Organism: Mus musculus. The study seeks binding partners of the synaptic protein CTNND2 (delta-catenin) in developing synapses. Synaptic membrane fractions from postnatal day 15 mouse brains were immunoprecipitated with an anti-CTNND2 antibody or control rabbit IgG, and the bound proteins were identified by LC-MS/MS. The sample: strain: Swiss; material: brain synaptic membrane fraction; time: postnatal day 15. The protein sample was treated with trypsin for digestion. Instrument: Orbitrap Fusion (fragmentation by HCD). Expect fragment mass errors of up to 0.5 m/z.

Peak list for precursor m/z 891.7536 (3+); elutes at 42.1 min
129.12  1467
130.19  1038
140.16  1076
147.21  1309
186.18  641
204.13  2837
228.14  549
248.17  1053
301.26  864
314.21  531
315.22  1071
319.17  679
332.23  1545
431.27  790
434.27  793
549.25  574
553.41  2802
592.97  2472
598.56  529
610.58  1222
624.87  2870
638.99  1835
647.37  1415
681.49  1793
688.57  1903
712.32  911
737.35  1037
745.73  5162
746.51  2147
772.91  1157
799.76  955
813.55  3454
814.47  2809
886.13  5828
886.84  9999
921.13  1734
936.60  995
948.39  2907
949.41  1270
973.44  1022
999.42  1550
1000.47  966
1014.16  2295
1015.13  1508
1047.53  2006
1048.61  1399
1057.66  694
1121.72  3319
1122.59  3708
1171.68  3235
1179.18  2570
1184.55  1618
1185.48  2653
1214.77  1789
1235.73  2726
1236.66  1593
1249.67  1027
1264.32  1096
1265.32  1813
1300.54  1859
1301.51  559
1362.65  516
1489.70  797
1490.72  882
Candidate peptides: {"YHNRDTWFQLQHVDADSEVQGK": "99%"}
Error: +0.8 ppm | Intensity explained: 51% | Backbone bonds with an ion: 14 of 21 | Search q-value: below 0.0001 | Order not fixed by the main ion series: Y1-H2, N3-W7, F8-Q9, A15-D16
Matched peaks:
y1 147.21
y2 204.13
y3 332.23
y4 431.27
y6 647.37
y9 948.39
y10 1047.53
y11 1184.55
y11²⁺ 592.97
b2 301.26
b7 973.44
b9²⁺ 624.87
b10²⁺ 681.49
b11 1489.70
b11²⁺ 745.73
b12²⁺ 813.55
b14²⁺ 921.13
b16²⁺ 1014.16
b17²⁺ 1057.66
b19²⁺ 1171.68
b20²⁺ 1235.73
b21²⁺ 1264.32
y1-H2O 129.12
y2-H2O 186.18
y3-H2O 314.21
b18²⁺ or y19-NH3²⁺ 1121.72
p-H2O³⁺ 886.13
y9 M+1 949.41
y10 M+1 1048.61
b11 M+1 1490.72